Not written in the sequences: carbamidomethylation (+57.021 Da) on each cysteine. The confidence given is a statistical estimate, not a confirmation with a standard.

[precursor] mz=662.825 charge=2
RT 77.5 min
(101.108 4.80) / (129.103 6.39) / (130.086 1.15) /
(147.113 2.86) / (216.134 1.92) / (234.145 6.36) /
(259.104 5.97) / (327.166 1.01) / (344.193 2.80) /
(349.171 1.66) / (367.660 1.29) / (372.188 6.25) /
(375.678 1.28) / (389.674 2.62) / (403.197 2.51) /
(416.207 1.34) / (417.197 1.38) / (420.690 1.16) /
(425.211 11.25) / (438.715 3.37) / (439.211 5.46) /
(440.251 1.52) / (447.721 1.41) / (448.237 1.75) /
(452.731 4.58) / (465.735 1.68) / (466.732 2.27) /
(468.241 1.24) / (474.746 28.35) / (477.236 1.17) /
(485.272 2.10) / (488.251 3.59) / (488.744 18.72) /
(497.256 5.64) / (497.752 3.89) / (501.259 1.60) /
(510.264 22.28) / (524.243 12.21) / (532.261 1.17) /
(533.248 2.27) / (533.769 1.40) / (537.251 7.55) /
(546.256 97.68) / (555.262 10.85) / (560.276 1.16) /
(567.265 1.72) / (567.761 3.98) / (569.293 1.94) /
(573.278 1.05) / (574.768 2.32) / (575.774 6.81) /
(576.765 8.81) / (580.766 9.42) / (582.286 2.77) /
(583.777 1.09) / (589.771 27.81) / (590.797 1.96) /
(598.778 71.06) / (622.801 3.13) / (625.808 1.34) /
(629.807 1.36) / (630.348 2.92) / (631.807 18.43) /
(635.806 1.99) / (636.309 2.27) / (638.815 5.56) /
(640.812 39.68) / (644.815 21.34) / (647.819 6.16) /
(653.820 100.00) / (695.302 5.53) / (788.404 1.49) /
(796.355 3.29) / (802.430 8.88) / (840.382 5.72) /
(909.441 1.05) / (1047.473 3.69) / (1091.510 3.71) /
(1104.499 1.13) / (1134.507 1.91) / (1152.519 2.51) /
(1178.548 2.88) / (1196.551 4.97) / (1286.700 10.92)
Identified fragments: no assignments
Matches: not identified
Neutral mass: 1323.635 Da

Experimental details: Sample source (organism): Arabidopsis thaliana. Recorded for this sample: extract: in-gel trypsin digest. The peptides come from proteins digested with trypsin. Instrument | Q Exactive.